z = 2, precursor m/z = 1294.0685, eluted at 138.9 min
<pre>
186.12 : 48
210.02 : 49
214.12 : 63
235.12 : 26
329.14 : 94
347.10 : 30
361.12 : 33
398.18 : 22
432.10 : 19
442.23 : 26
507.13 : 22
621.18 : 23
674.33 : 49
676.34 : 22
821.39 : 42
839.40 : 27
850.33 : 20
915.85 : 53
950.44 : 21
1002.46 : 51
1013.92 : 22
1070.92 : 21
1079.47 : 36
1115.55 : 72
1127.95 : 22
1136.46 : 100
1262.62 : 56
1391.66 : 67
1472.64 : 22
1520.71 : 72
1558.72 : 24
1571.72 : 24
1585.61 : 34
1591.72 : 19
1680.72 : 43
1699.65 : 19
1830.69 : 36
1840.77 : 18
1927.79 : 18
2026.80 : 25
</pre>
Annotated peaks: 214.12 [b2+], 329.14 [b3+], 442.23 [b4+], 676.34 [b6+], 839.40 [b7+], 1002.46 [b8+], 1115.55 [b9+], 1262.62 [b10+], 1391.66 [b11+], 1520.71 [b12+], 1680.72 [b13+], 1840.77 [b14+], 2026.80 [b16+], 1013.92 [b16++], 1070.92 [b17++], 1136.46 [b18++], 821.39 [b7-H2O+], 1127.95 [b18-NH3++], 186.12 [a2+], 235.12 [internal PH], 347.10 [internal C[Carbamidomethyl]AD], 361.12 [internal DNM], 398.18 [internal PHY], 507.13 [internal C[Carbamidomethyl]C[Carbamidomethyl]AD], 674.33 [internal PHYYL]
Assignment: NVDIPHYYLFEEC[Carbamidomethyl]C[Carbamidomethyl]ADNMLAL - 99%
Calculated monoisotopic mass: 2586.1229 Da
Intensity explained: 72%
Backbone bonds with an ion: 15 of 20
Peptide ends: one end was not made by the enzyme

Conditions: The study covers Leishmania tarentolae and Trypanosoma cruzi cruzi. Proteolysis: trypsin. The mass spectrometer was Q Exactive.